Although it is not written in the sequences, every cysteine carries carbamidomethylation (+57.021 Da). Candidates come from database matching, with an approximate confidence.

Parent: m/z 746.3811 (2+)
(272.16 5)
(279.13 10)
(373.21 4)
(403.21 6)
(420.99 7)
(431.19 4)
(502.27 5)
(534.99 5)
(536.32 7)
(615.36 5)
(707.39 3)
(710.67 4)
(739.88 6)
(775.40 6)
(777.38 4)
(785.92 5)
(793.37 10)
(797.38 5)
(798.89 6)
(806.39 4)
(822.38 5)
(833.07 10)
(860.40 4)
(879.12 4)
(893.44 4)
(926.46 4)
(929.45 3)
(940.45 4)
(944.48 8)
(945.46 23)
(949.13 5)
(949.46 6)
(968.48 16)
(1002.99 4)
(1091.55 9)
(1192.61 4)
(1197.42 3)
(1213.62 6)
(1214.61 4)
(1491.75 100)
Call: EGLTFDDVLVMPR, fairly confident
Modifications: none | Elemental formula: C66H106N16O21S | Theoretical neutral mass: 1490.7439 Da | Error: +2.5 ppm | Cleavages seen: 6 of 12 | Species: Cuniculiplasma divulgatum | Neutral mass: 1490.748 Da | Residues whose order the peaks leave open: E1-L3, D6-V8, M11-R13
Identified fragments: parent+ 1491.75; y9+ 1091.55; y8+ 944.48; y3+ 403.21; a3+ 272.16; y4+ 502.27; y5+ 615.36; y10+ 1192.61; y8-H2O+ 926.46

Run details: The sample was taken from Cuniculiplasma divulgatum. The study asks how the acidophilic archaeon Cuniculiplasma divulgatum responds to a short cold shock. Triplicate exponential cultures grown at 37 °C were split; one half was placed at 0 °C for 3 h while the other half stayed at 37 °C, and intracellular proteomes were compared by label-free quantification. The sample: strain: S5 (JCM 30642T); material: cells; medium: modified DSMZ medium 88. Peptides were produced with trypsin as the protease.